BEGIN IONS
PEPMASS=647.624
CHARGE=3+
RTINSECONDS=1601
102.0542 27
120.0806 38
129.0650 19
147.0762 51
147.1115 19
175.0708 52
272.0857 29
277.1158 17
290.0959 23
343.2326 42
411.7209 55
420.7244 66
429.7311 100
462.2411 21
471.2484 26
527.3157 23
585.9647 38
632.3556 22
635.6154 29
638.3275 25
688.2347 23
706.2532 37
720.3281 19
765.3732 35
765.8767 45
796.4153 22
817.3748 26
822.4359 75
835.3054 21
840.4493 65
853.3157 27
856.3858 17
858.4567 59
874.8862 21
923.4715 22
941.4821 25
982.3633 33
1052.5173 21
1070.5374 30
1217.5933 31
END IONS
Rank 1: SSDSEEAFETPESTTPVK
How sure: firm, 99%
PTMs: none; Formula: C81H125N19O36; Calculated mass: 1939.8535 Da; Matched intensity: 68%; Backbone bonds with an ion: 9 of 17
Peak identities: {"imm. E": 102.0542, "imm. F": 120.0806, "a2": 147.0762, "y1": 147.1115, "b2": 175.0708, "b3-H2O": 272.0857, "internal-FE": 277.1158, "b3": 290.0959, "y3": 343.2326, "y8-H2O++": 420.7244, "y8++": 429.7311, "y9-H2O++": 471.2484, "y5-H2O": 527.3157, "y6": 632.3556, "b7-H2O": 688.2347, "b7": 706.2532, "y15-H2O++": 817.3748, "b8-H2O": 835.3054, "y8-H2O": 840.4493, "b8": 853.3157, "y8": 858.4567, "y16-H2O++": 874.8862, "y9-H2O": 941.4821, "b9": 982.3633, "y10-H2O": 1070.5374, "y11-H2O": 1217.5933}

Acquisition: Sample details: run type: standard. Fragmentation | HCD. These are synthetic peptides, not a digest.